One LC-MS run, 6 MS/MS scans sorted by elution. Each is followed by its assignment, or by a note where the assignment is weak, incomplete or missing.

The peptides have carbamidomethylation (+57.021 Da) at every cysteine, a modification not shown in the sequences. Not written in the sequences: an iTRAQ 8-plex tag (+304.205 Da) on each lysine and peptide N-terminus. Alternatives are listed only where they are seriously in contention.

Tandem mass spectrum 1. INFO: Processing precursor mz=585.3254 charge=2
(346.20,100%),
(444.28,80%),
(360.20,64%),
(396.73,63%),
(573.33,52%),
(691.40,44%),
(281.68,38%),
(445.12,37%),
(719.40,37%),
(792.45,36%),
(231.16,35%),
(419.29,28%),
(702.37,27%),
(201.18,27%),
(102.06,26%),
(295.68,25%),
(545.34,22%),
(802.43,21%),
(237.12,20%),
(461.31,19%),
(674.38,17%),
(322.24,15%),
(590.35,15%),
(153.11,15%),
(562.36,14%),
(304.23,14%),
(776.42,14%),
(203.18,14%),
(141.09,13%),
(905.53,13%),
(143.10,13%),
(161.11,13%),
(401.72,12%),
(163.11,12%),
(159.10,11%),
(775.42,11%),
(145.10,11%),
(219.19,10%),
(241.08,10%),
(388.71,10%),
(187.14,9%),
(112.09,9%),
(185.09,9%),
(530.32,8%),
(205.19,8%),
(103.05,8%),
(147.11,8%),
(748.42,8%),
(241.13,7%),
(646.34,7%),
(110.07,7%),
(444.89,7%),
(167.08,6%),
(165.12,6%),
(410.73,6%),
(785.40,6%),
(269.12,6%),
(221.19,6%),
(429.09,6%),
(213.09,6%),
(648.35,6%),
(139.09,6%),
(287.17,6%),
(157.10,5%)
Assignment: REETIFA
Estimated confidence: 98%
Share of listed intensity explained: 25%
Bond coverage: 5 of 6
Annotation:
* 237.12 = y2
* 461.31 = b1
* 590.35 = b2
* 719.40 = b3
* 410.73 = b4++
* 573.33 = b2-NH3
* 702.37 = b3-NH3
* 802.43 = b4-H2O
* 401.72 = b4-H2O++
* 562.36 = a2
* 691.40 = a3
* 102.06 = imm. E
* 112.09 = imm. R-NH3

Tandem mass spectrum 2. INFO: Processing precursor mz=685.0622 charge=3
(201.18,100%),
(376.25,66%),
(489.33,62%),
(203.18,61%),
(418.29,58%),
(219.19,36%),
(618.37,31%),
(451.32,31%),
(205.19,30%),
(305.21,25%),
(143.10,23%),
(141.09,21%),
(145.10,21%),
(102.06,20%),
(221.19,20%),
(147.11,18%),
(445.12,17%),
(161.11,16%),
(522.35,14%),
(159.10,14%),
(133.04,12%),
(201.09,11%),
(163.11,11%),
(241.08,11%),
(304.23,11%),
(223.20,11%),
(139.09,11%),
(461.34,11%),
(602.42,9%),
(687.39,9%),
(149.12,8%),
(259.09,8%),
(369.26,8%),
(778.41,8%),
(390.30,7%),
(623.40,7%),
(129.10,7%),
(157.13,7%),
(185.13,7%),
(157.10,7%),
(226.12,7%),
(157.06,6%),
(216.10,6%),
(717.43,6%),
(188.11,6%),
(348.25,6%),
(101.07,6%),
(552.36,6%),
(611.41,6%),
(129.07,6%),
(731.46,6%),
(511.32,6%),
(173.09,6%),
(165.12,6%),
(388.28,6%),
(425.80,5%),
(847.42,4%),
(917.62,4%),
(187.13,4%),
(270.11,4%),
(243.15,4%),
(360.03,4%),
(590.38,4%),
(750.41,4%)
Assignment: AIIEEGDREIATK
Estimated confidence: 99%
Share of listed intensity explained: 26%
Bond coverage: 8 of 12
Annotation:
* 451.32 = y1
* 552.36 = y2
* 623.40 = y3
* 511.32 = y6++
* 376.25 = b1
* 489.33 = b2
* 602.42 = b3
* 731.46 = b4
* 348.25 = a1
* 461.34 = a2
* 102.06 = imm. E
* 305.21 = cleaved tag

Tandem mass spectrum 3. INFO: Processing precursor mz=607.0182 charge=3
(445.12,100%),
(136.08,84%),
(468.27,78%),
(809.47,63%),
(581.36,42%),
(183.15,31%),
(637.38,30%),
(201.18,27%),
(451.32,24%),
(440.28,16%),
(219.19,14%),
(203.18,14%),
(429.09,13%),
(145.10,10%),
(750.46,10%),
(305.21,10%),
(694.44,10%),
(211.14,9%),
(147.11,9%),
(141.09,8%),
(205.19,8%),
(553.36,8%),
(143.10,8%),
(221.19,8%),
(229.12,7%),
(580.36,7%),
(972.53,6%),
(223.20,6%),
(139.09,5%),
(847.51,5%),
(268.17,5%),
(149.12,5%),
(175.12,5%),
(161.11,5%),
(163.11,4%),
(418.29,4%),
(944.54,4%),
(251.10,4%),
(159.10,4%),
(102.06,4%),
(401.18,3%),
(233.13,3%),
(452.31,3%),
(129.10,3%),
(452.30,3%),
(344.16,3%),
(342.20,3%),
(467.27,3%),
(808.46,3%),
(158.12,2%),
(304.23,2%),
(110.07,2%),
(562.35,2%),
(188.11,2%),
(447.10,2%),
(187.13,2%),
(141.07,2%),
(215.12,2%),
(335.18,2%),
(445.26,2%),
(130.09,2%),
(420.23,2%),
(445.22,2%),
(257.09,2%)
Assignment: YILDYPLGEK
Estimated confidence: 99%
Share of listed intensity explained: 60%
Bond coverage: 9 of 9
Annotation:
* 451.32 = y1
* 580.36 = y2
* 637.38 = y3
* 750.46 = y4
* 847.51 = y5
* 468.27 = b1
* 581.36 = b2
* 694.44 = b3
* 809.47 = b4
* 972.53 = b5
* 562.35 = y2-H2O
* 440.28 = a1
* 553.36 = a2
* 944.54 = a5
* 183.15 = internal-PL-CO
* 211.14 = internal-PL
* 229.12 = internal-LD
* 268.17 = internal-PLG
* 342.20 = internal-ILD
* 102.06 = imm. E
* 136.08 = imm. Y
* 305.21 = cleaved tag
* 452.31 = y1 13C

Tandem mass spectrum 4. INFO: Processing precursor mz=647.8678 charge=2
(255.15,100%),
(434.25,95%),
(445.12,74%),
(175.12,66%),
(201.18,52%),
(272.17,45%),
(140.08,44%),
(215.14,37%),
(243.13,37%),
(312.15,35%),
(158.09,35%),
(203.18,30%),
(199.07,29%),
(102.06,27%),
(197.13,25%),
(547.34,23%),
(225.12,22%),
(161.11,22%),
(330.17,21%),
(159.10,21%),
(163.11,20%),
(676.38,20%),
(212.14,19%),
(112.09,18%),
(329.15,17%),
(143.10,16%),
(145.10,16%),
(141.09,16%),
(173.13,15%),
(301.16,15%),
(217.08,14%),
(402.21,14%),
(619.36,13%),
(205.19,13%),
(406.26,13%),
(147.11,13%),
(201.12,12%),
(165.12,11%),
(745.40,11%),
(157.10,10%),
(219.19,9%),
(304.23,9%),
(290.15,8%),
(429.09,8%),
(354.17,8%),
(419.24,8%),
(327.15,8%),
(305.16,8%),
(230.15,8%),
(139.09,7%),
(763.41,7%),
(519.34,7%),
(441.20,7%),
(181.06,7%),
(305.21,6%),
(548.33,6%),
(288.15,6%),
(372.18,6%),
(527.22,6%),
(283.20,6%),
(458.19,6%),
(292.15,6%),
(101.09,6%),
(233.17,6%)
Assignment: ELESLFPR
Estimated confidence: 99%
Share of listed intensity explained: 44%
Bond coverage: 7 of 7
Annotation:
* 175.12 = y1
* 272.17 = y2
* 419.24 = y3
* 619.36 = y5
* 434.25 = b1
* 547.34 = b2
* 676.38 = b3
* 763.41 = b4
* 158.09 = y1-NH3
* 255.15 = y2-NH3
* 402.21 = y3-NH3
* 745.40 = b4-H2O
* 406.26 = a1
* 519.34 = a2
* 312.15 = internal-LES-H2O
* 330.17 = internal-LES
* 102.06 = imm. E
* 112.09 = imm. R-NH3
* 305.21 = cleaved tag
* 548.33 = b2 13C

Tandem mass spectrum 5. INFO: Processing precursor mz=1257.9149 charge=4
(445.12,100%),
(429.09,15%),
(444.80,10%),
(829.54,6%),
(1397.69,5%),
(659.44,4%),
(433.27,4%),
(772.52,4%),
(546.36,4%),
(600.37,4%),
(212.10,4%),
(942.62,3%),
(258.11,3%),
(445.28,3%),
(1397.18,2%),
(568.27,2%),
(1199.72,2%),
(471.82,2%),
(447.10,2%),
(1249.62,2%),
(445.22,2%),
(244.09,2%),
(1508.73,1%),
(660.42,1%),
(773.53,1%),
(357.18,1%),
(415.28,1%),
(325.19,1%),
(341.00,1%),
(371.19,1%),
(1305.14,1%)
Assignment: QILLGIQELLNEPNIQDPAQAEAYTIYCQNRVEYEKR
Estimated confidence: 60%
Annotation:
* 1397.18 = y20++
* 433.27 = b1
* 546.36 = b2
* 659.44 = b3
* 772.52 = b4
* 829.54 = b5
* 942.62 = b6
* 1199.72 = b8
* 773.53 = b4 13C
* 1397.69 = y20++ 13C

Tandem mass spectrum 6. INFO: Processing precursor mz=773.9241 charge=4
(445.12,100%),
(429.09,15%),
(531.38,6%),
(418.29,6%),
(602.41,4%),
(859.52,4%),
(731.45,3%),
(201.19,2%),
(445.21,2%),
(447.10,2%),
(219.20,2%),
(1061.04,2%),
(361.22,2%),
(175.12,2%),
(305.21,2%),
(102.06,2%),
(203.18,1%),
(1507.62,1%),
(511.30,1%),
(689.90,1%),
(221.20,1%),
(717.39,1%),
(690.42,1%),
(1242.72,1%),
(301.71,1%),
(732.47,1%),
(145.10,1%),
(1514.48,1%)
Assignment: LLAEQLGFDFFEASAKENISVR
Estimated confidence: 90%
Share of listed intensity explained: 20%
Bond coverage: 10 of 21
Annotation:
* 175.12 = y1
* 361.22 = y3
* 717.39 = y6
* 689.90 = y10++
* 1061.04 = y16++
* 418.29 = b1
* 531.38 = b2
* 602.41 = b3
* 731.45 = b4
* 859.52 = b5
* 102.06 = imm. E
* 305.21 = cleaved tag

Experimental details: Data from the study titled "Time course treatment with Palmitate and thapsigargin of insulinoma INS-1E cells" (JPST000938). The sample was obtained from Rattus rattus. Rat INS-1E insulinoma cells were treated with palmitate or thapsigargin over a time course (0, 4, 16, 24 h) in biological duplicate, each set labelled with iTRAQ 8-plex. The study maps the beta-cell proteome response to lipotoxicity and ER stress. Sample details: material: INS-1E insulinoma cells; strain: INS-1E. Digestion of the proteins employed trypsin. Instrument and fragmentation method: LTQ Orbitrap Velos, HCD.